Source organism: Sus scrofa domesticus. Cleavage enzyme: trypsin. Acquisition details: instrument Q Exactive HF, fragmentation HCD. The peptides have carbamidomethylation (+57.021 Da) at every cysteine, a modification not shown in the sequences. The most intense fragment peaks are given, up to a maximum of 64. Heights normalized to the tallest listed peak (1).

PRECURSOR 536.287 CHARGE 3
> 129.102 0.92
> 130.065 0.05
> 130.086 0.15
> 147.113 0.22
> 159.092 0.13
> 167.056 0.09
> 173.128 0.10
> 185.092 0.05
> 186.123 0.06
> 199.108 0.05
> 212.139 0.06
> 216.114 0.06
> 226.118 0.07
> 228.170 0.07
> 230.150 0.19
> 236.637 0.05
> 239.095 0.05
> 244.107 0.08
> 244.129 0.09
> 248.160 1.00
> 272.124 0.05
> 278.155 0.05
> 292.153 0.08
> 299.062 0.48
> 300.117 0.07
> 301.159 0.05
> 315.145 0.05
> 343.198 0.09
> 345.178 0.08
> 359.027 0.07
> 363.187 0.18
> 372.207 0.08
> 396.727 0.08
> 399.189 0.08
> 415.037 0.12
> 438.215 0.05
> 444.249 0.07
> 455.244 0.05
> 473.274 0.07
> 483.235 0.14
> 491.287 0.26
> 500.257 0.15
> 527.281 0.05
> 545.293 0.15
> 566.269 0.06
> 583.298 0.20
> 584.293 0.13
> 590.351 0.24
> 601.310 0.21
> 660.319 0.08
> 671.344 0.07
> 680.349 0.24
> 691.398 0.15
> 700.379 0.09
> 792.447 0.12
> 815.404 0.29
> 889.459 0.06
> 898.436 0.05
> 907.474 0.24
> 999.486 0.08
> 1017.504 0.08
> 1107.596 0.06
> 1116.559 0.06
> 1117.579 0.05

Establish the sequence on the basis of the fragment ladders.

Precursor (3+) at m/z 536.287: neutral mass 1605.839 Da.

y-ion series, C-terminus onward, starting at 19.018 (water plus a proton):
y1 147.113: +128.095 = K
y2 248.160: +101.047 = T
y3 363.187: +115.027 = D
y4 491.287: +128.100 = K
y5 590.351: +99.064 = V
y6 691.398: +101.047 = T
y7 792.447: +101.049 = T
y8 907.474: +115.027 = D
y10 1107.596: +200.122 = possibly L/I + S, or T + V
From the final y ion to the whole peptide (MH+): 499.25 = a gap that this step does not resolve

In the b series, reading runs from the N-terminus and begins at a proton (1.007):
b2 186.123: +185.116 = possibly G + K
b3 372.207: +186.084 = W
b4 500.257: +128.050 = Q
b5 601.310: +101.053 = T
b6 700.379: +99.069 = V
b7 815.404: +115.025 = D
b9 1017.504: +202.100 = a gap consistent with T + T
b10 1116.559: +99.055 = V

Together the steps give <gap 185.116>WQTVDTTVKDTK, with each open stretch written as its mass.

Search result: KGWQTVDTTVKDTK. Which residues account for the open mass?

KG weighs 185.116, for the gap of 185.116.
Peptide mass: 1605.836 Da (calculated).

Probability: 99%
Annotation:
* 147.113 = y1
* 248.160 = y2
* 363.187 = y3
* 491.287 = y4
* 590.351 = y5
* 691.398 = y6
* 792.447 = y7
* 396.727 = y7^2
* 907.474 = y8
* 1107.596 = y10
* 186.123 = b2
* 372.207 = b3
* 500.257 = b4
* 601.310 = b5
* 301.159 = b5^2
* 700.379 = b6
* 815.404 = b7
* 1017.504 = b9
* 1116.559 = b10
* 680.349 = b12^2
* 129.102 = y1-H2O
* 130.086 = y1-NH3
* 230.150 = y2-H2O
* 345.178 = y3-H2O
* 473.274 = y4-H2O
* 889.459 = y8-H2O
* 545.293 = y10-H2O^2
* 483.235 = b4-NH3
* 583.298 = b5-H2O
* 292.153 = b5-H2O^2
* 898.436 = b8-H2O
* 999.486 = b9-H2O
* 671.344 = b12-H2O^2
* 216.114 = GW-CO internal
* 228.170 = VK internal
* 244.107 = GW internal
* 244.129 = KD internal
* 315.145 = WQ internal
* 343.198 = VKD internal
* 444.249 = TVKD internal
* 159.092 = imm(W)